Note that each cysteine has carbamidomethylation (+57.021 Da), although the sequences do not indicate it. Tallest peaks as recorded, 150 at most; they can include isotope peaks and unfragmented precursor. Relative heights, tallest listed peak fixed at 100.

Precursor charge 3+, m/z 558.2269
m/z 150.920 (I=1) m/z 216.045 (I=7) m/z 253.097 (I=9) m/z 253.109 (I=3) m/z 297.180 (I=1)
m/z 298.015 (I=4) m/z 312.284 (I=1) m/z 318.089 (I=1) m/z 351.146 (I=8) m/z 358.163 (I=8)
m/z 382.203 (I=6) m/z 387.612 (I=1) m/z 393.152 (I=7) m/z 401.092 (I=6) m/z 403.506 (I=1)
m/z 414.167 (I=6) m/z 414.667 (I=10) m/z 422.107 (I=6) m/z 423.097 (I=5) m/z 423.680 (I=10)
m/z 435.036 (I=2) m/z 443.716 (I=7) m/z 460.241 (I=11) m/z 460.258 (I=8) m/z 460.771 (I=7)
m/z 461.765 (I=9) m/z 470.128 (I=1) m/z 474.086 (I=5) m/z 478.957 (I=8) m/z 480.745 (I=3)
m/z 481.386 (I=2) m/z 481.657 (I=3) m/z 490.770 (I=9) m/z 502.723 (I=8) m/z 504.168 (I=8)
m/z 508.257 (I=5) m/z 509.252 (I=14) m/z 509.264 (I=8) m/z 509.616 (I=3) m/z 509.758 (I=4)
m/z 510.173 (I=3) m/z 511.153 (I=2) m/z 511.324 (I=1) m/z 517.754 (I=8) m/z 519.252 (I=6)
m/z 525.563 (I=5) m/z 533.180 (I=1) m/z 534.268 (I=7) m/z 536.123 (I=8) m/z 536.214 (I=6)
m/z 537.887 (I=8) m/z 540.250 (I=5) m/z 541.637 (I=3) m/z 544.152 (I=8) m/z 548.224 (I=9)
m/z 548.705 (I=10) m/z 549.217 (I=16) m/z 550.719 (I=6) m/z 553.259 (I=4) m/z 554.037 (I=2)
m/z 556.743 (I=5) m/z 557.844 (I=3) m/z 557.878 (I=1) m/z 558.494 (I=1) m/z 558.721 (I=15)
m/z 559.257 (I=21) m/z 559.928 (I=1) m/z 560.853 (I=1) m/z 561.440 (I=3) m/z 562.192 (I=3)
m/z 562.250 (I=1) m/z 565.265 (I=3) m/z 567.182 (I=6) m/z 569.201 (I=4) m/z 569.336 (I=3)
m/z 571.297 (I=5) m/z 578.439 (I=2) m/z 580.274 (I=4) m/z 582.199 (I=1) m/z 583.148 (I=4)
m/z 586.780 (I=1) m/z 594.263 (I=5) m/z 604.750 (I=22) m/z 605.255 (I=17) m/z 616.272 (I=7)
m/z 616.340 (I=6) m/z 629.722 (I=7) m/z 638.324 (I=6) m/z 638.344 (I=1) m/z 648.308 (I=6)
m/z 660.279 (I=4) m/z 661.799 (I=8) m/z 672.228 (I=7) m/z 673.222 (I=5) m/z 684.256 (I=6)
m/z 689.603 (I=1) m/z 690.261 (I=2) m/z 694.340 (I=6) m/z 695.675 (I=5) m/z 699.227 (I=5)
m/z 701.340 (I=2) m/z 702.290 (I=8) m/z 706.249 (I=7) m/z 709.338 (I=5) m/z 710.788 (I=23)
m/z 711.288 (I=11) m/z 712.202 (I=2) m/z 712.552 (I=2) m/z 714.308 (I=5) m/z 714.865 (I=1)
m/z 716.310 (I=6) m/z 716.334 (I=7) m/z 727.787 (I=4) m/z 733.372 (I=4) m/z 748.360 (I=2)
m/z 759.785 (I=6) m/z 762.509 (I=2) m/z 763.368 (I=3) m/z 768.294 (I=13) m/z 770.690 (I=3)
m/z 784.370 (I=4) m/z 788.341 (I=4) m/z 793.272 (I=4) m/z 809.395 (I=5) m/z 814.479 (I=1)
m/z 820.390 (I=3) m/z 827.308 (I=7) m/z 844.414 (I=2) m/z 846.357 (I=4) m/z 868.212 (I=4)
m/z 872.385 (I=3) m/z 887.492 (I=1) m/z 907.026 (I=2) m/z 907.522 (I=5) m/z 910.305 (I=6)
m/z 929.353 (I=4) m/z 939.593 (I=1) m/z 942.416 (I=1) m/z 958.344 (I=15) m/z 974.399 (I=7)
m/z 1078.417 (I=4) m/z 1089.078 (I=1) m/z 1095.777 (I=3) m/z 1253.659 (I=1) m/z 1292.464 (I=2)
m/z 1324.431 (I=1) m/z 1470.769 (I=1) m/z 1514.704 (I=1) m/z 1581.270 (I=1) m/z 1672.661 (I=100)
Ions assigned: 562.192 -> y4 | 690.261 -> y5 | 827.308 -> y6 | 958.344 -> y7 | 604.750 -> y9^2+ | 710.788 -> y11^2+ | 768.294 -> y12^2+ | 253.097 -> b2 | 358.163 -> b6^2+ | 846.357 -> b7 | 423.680 -> b7^2+ | 672.228 -> y5-H2O | 673.222 -> y5-NH3 | 702.290 -> y11-NH3^2+ | 759.785 -> y12-NH3^2+ | 525.563 -> parent-H3PO4^3+ | 1672.661 -> parent | 605.255 -> y9^2+ isotope | 711.288 -> y11^2+ isotope
Putative peptide: HDPDLHMHQGY(ph)DK
ID confidence: 99%
Other contenders: -
Calculated monoisotopic mass: 1671.6501 Da; Mass error: +5.2 ppm; Explained intensity: 32%; Taxon: Homo sapiens; Neutral mass: 1671.659 Da; Residues whose order the peaks leave open: P3-D4, L5-H6, G10-K13

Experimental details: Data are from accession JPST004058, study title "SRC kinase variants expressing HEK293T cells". Species: Homo sapiens. Sample details: strain: HEK293T; material: cell lysate; extract: TiO2 phosphopeptide enrichment. The protease used was trypsin.